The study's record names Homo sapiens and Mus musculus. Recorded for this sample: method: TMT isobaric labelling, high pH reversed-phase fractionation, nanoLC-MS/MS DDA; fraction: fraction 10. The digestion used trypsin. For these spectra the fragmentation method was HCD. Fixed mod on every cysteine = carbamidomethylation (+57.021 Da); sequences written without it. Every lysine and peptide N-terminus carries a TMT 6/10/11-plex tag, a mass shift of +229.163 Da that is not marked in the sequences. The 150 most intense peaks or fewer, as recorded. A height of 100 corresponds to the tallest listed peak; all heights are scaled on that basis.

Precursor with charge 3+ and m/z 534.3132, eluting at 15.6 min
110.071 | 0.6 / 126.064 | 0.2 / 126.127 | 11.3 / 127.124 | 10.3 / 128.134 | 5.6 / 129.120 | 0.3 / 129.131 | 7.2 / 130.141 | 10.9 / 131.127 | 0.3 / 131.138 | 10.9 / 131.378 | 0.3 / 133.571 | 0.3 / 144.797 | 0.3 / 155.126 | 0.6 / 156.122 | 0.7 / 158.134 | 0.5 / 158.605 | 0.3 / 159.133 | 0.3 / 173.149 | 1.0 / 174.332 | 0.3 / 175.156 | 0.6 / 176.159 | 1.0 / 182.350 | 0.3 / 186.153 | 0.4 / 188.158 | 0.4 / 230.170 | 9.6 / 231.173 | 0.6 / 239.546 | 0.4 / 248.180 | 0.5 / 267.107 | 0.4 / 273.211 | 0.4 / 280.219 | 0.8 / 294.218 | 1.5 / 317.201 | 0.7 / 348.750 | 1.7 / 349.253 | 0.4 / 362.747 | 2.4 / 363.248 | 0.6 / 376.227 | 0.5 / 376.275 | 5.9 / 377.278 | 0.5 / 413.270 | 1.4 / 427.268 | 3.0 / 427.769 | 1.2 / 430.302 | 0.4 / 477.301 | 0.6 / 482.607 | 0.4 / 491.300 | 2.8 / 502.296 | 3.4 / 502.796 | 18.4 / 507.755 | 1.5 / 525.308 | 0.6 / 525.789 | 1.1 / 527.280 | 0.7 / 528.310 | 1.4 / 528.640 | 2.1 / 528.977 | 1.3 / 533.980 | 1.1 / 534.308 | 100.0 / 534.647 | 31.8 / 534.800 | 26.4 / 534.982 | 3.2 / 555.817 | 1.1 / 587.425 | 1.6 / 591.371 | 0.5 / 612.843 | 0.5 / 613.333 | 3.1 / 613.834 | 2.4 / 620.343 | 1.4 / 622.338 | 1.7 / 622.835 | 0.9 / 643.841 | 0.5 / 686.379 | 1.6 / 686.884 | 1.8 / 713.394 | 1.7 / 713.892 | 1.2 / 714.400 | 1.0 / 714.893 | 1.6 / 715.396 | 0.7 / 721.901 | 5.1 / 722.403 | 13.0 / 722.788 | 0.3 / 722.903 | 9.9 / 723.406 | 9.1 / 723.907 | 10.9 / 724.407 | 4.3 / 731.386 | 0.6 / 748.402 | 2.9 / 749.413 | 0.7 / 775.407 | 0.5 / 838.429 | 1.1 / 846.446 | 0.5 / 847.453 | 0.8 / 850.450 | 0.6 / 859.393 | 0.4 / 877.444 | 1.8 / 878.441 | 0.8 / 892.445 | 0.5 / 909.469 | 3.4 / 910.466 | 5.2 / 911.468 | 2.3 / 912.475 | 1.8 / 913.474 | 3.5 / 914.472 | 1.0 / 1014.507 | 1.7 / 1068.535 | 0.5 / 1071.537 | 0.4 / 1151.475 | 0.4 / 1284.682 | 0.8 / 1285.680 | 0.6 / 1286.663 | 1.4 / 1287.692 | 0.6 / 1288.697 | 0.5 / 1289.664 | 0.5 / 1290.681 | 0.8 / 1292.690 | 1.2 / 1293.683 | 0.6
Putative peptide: KHEQEDK
Estimated probability: 99%
Modifications: only the fixed ones | Formula: C61[13C]12H120N15[15N]3O21 | Calculated mass: 1599.9189 Da | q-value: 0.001 | From protein: Nuclear speckle splicing regulatory protein 1 (Nsrp1, Q5NCR9) | Location: 351-357 | Organism: Mus musculus | Order not fixed by the main ion series: none
Peak annotations:
ion	m/z
prec+++	534.308
prec+++ 13C	534.647
tag reporter	126.127
tag reporter	130.141
tag reporter	131.138
tag reporter	127.124
intact tag	230.170
tag reporter	129.131
y1	376.275
tag reporter	128.134
prec+++ 13C2	534.982
b6++	613.333
b3++	427.268
y4	748.402
y2	491.300
b6++ 13C	613.834
b2++	362.747
prec-NH3+++	528.640
y5	877.444
y6	1014.507
b1	587.425
b1++	294.218
y6++	507.755
y3	620.343
prec-H2O+++	528.310
prec-NH3+++ 13C	528.977
b3++ 13C	427.769
b5++	555.817
y5 13C	878.441
imm. H	110.071
b2++ 13C	363.248
intact tag 13C	231.173
y1 13C	377.278